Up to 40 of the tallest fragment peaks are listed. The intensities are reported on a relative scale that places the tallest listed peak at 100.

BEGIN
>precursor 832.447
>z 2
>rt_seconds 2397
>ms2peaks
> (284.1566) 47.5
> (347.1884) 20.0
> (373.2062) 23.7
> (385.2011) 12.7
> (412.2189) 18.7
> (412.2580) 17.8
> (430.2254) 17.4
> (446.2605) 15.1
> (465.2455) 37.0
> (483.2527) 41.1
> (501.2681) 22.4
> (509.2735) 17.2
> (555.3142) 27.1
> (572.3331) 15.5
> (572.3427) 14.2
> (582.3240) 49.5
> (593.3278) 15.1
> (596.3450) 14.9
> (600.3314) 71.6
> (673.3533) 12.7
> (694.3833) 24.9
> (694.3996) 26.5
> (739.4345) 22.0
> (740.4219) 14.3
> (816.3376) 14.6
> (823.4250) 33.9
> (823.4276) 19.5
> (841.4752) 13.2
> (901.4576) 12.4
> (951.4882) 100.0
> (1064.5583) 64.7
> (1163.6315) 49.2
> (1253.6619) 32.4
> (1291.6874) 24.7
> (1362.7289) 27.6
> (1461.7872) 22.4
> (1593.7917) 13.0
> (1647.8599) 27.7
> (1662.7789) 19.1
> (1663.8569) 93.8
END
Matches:
  TTVAGAVLQETFVEAK (0.99)
Modifications: none; Formula: C74H122N18O25; Explained intensity: 66%; Bond coverage: 12 of 15; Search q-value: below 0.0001; Taxon: Caulobacter vibrioides; Neutral mass: 1662.879 Da; Order not shown by the fragments: E14-K16
Assigned peaks: {"347.19": "y3", "446.26": "y4", "593.33": "y5", "694.38": "y6", "823.43": "y7", "951.49": "y8", "1064.56": "y9", "1163.63": "y10", "582.32": "y10^2", "1291.69": "y12", "1362.73": "y13", "1461.79": "y14", "373.21": "b4", "430.23": "b5", "501.27": "b6", "600.33": "b7", "841.48": "b9", "673.35": "y13-NH3^2", "284.16": "b3-H2O", "412.22": "b5-H2O", "483.25": "b6-H2O", "572.34": "a7", "823.43": "p-H2O^2", "412.26": "int AVLQ"}

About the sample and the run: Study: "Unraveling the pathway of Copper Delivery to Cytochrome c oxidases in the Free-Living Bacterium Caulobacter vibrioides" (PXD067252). The material is from Caulobacter vibrioides NA1000. Digestion protease: trypsin. Mass spectrometer: timsTOF Pro.